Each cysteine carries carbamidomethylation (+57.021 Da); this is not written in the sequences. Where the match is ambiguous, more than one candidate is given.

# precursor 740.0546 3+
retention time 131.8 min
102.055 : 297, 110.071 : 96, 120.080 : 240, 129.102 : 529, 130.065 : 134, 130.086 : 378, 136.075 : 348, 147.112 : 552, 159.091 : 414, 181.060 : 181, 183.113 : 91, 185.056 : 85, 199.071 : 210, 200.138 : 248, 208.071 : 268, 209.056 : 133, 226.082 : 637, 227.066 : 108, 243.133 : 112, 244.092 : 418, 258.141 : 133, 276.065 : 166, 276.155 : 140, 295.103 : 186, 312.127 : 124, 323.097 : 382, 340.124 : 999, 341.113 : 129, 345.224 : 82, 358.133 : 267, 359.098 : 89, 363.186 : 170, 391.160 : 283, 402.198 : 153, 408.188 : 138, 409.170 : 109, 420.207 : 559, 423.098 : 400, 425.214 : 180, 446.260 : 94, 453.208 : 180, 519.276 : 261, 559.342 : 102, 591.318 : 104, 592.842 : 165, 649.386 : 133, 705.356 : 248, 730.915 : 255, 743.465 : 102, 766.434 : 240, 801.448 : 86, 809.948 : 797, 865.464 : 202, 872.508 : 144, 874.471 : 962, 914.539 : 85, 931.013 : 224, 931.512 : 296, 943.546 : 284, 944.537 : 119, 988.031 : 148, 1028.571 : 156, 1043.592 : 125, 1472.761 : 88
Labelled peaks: 102.055 a1+, 129.102 y1-H2O+, 130.086 y1-NH3+, 136.075 imm Y, 147.112 y1+, 159.091 imm W, 226.082 b2-H2O+, 227.066 b2-NH3+, 243.133 int. LE, 244.092 b2+, 258.141 y2-H2O+, 276.155 y2+, 340.124 b3-H2O+, 358.133 b3+, 363.186 y3+, 402.198 y4-H2O+, 420.207 y4+, 453.208 b4-H2O+, 519.276 y5+, 592.842 y10++, 649.386 y11++, 705.356 y6+, 730.915 y12++, 766.434 y13++, 809.948 y14++, 865.464 y15-H2O++, 874.471 y15++, 931.013 y16++, 931.512 y16++ M+1, 988.031 y17++, 1028.571 y9+
Possible identities: {"ENNLESAYLRPLIWVGSEK": "high"}
Modified residues: none
Matched intensity: 66%
Bond coverage: 15 of 18
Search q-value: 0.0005
Residues whose order the peaks leave open: E1-N2, P11-I13

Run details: The enzyme used for digestion was trypsin. MS2 spectra: HCD, acquired on Q Exactive.